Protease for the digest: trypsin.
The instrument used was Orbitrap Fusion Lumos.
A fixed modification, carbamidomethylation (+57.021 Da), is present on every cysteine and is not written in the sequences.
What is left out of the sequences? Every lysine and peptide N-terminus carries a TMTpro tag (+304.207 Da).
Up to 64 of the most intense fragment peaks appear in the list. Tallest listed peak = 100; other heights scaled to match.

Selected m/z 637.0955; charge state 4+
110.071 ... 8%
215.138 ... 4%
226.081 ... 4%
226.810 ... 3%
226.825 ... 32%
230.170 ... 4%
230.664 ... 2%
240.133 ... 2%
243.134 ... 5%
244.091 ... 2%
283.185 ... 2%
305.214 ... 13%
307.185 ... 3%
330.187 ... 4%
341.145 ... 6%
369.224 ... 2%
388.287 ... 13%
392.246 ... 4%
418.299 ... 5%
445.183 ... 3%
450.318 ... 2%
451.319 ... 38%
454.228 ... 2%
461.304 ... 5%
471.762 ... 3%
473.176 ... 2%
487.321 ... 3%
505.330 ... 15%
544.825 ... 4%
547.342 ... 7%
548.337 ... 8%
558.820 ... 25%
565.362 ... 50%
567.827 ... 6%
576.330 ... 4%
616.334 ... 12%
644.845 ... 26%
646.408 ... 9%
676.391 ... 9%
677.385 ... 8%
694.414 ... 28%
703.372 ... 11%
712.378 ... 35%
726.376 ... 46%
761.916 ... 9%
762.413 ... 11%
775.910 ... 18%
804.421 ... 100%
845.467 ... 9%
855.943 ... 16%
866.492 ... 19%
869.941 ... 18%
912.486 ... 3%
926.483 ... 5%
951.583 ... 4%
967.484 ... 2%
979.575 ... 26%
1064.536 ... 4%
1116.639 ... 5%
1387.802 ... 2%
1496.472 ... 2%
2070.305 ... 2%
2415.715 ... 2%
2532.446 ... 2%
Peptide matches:
* LEVYGIHN(+0.98)GYVGMIENK - 0.99
Modifications: deamidation on N8
Precursor mass error: -0.6 ppm
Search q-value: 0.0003
Protein's organism: Bdellovibrio bacteriovorus
Explained peaks: 110.071: imm H, 215.138: int IE-CO, 226.081: int EN-H2O, 243.134: int IE, 244.091: int EN, 283.185: y2^2, 305.214: intact tag, 418.299: b1, 451.319: y1, 473.176: int HN(+0.98)GY, 547.342: b2, 548.337: y2-NH3, 558.820: b7^2, 565.362: y2, 616.334: b8^2, 644.845: b9^2, 646.408: b3, 676.391: y3-H2O, 726.376: b10^2, 775.910: b11^2, 804.421: b12^2, 866.492: b5, 869.941: b13^2, 926.483: b14^2, 951.583: a6, 979.575: b6, 1064.536: y16^2, 1116.639: b7